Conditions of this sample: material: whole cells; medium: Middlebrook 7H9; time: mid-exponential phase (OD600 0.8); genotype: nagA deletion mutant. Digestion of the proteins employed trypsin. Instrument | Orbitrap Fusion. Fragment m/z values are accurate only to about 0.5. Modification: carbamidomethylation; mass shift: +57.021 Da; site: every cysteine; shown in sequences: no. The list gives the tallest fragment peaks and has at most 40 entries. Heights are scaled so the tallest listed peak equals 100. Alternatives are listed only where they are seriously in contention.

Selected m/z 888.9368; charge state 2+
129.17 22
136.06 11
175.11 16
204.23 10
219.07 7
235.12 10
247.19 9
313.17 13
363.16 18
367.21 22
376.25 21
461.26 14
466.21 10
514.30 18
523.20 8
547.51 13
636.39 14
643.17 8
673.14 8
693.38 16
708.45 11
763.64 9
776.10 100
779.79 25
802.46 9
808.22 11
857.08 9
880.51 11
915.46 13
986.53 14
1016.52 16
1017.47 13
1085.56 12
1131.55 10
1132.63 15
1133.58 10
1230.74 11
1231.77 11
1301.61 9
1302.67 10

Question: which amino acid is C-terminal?
It is arginine (R).

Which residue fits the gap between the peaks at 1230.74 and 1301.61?
It works out to 70.87, which fits alanine (A) (residue mass 71.04).

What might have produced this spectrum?
YAQLAVDHADQLGGYR (high, 99%)

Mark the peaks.
175.11 y1, 693.38 y6, 1016.52 y9, 1131.55 y10, 1230.74 y11, 1301.61 y12, 235.12 b2, 363.16 b3, 1017.47 y9 isotope, 1231.77 y11 isotope